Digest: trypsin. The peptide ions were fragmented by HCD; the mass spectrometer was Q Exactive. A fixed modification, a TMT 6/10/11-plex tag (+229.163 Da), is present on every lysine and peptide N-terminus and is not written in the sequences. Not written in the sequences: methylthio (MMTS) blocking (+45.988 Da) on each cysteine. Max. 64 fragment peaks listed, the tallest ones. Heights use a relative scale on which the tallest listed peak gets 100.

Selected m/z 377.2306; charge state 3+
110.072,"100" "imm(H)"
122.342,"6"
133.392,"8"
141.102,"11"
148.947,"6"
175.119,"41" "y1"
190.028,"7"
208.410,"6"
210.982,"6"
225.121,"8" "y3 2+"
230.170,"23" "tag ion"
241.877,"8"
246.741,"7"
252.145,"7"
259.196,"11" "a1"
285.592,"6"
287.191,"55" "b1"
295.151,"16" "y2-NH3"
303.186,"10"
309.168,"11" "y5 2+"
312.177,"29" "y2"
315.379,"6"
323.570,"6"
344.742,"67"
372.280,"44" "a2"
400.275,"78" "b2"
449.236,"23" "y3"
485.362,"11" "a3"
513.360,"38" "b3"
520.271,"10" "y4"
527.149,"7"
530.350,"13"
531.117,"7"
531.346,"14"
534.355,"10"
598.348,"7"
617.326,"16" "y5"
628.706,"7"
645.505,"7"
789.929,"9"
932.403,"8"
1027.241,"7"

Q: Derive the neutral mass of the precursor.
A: It is 1128.670 Da, since (m/z − 1.00728) × 3 gives that value.

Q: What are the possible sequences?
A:
  GLIPAHHR (confidence 99%)

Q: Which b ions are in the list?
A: b1, b2 and b3.